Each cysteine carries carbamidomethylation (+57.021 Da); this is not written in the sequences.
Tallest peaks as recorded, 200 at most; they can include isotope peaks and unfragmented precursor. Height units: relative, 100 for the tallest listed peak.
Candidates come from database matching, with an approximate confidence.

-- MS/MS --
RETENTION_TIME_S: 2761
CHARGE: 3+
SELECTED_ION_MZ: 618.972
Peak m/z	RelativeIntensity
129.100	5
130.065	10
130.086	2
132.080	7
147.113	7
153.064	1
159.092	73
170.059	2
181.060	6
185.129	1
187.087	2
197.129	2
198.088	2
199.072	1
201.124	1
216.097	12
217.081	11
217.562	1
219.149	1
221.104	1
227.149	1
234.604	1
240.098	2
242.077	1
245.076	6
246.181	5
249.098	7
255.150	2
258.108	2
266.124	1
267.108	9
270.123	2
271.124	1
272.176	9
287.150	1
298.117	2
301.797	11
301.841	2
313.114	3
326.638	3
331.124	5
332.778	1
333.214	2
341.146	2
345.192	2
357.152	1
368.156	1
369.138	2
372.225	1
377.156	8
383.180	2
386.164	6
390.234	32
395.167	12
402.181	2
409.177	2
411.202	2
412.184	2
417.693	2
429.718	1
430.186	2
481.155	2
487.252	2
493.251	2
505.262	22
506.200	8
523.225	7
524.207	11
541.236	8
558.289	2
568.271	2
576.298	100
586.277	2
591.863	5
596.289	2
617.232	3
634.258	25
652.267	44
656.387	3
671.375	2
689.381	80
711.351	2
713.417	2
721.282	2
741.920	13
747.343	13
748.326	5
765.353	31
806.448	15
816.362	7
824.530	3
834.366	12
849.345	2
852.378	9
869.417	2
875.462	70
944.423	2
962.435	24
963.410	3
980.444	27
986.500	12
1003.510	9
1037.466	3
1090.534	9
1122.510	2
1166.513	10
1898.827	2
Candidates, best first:
  EHQEQLSQWIADGSVK (confidence 0.99)
PTMs: none | Calculated mass: 1853.8908 Da | Explained intensity: 80% | Cleavages seen: 14 of 15 | Protein match: Dehydrogenase FUB6 (SMACR_05844, A0A8S8ZIN7) | Position in protein: 304-319 | Order not fixed by the main ion series: E1-H2
Fragment matches: 130.086 = y1-NH3; 147.113 = y1; 159.092 = imm(W); 185.129 = internal-IA; 198.088 = b3++; 201.124 = internal-LS; 216.097 = internal-SQ; 240.098 = internal-QE-H2O; 246.181 = y2; 249.098 = b2-H2O; 258.108 = internal-QE; 266.124 = internal-HQ; 267.108 = b2; 326.638 = b5++; 331.124 = internal-ADGS; 333.214 = y3; 345.192 = y7++; 368.156 = internal-QEQ-H2O; 372.225 = y4-H2O; 377.156 = b3-H2O; 383.180 = b6++; 386.164 = internal-QEQ; 390.234 = y4; 395.167 = b3; 417.693 = b7-H2O++; 429.718 = y8-NH3++; 487.252 = y5-H2O; 493.251 = y9-H2O++; 505.262 = y5; 506.200 = b4-H2O; 523.225 = internal-HQEQ; 524.207 = b4; 558.289 = y6-H2O; 576.298 = y6; 634.258 = b5-H2O; 652.267 = b5; 671.375 = y7-H2O; 689.381 = y7; 747.343 = b6-H2O; 748.326 = b6-NH3; 765.353 = b6; 834.366 = b7-H2O; 852.378 = b7; 875.462 = y8; 962.435 = b8-H2O; 963.410 = b8-NH3; 980.444 = b8; 986.500 = y9-NH3; 1003.510 = y9; 1090.534 = y10; 1166.513 = b9

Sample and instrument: Sample from Sordaria macrospora. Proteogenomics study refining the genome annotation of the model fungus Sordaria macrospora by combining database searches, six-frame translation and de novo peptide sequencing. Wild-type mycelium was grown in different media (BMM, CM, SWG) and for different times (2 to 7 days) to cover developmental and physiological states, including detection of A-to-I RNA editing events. The sample: strain: R19027 (wild type); genotype: wild type; genome: PRJNA391581; material: mycelium; time: 7 days; medium: BMM liquid medium; method: trypsin digestion, pH 8. The protein sample was treated with trypsin for digestion.